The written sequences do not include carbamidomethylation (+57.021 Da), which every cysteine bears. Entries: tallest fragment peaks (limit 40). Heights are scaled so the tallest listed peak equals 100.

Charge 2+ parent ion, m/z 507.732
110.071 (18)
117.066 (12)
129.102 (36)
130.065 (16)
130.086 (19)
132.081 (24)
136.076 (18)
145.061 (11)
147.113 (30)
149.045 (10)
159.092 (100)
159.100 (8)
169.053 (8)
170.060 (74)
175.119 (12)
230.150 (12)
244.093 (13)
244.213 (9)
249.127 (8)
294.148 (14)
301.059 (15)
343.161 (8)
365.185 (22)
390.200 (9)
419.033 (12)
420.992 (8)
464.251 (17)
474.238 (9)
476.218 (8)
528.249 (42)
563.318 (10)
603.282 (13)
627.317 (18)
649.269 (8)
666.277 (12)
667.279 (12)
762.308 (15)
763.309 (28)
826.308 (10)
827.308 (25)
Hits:
  GSNEVYAM(ox)K: 0.99
Modified residues: oxidation on M8 | Formula: C42H67N11O16S | Calculated monoisotopic mass: 1013.4488 Da | Share of listed intensity explained: 36% | Bonds covered: 6 of 8 | Precursor neutral mass: 1013.449 Da
What each peak is:
ion	m/z
y1	147.11
y2	294.15
y3	365.19
y4	528.25
y5	627.32
b2	145.06
y1-H2O	129.10
y1-NH3	130.09
y2-CH4SO	230.15
y4-CH4SO	464.25
y5-CH4SO	563.32
a2	117.07
internal-NEV	343.16
imm(Y)	136.08

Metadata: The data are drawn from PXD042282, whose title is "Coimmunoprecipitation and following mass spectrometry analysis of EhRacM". Origin (species): Entamoeba histolytica HM-1:IMSS. Conditions of this sample: strain: HM-1:IMSS; material: trophozoites; genotype: empty vector (pEhEx-HA mock); treatment: DSP crosslinking; medium: BIS medium; extract: anti-HA co-immunoprecipitation eluate. The protein sample was treated with trypsin for digestion. Instrument for these spectra: Orbitrap Fusion Lumos.